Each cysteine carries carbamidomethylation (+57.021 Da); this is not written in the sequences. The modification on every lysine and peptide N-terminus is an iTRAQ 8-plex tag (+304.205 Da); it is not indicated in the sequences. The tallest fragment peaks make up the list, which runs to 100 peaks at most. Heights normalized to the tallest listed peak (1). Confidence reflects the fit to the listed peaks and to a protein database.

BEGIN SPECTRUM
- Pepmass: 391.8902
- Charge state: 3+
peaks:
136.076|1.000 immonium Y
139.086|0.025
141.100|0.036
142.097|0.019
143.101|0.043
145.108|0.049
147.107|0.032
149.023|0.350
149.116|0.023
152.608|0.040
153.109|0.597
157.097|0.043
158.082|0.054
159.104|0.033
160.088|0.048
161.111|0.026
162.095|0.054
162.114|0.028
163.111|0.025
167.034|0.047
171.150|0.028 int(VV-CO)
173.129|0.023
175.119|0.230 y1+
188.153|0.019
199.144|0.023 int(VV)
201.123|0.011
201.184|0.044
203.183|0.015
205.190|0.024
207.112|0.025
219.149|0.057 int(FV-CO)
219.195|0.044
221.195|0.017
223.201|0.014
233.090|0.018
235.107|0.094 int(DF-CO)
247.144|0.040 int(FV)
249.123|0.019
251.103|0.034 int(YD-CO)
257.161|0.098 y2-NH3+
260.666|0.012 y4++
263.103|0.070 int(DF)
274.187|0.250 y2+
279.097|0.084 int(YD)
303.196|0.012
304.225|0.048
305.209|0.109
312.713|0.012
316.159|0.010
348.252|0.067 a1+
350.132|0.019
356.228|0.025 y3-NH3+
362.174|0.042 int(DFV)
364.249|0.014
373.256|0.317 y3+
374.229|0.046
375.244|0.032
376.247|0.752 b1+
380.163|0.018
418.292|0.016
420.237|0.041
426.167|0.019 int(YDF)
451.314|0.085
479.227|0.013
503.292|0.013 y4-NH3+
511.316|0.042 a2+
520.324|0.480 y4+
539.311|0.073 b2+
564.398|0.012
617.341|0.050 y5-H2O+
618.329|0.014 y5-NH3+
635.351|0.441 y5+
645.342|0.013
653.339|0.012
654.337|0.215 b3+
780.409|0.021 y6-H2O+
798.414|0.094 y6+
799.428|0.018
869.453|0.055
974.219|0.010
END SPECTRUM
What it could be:
* AYDFVVR (99%)
Chemical formula: C48[13C]7H84N13[15N]O14
Precursor error: -0.8 ppm
Explained intensity: 66%
Backbone bonds with an ion: 6 of 6
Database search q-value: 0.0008
Source protein: Cytochrome c oxidase subunit 1 (cox1, F1DGN0)
Position in protein: 11-17
Taxon: Phaeodactylum tricornutum
Neutral mass: 1172.649 Da

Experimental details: Origin (species): Phaeodactylum tricornutum. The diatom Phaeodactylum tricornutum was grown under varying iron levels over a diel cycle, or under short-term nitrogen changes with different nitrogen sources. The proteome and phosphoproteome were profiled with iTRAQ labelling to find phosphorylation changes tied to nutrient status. Sample conditions: material: cells. The proteins underwent trypsin digestion. Instrument: LTQ Orbitrap Velos.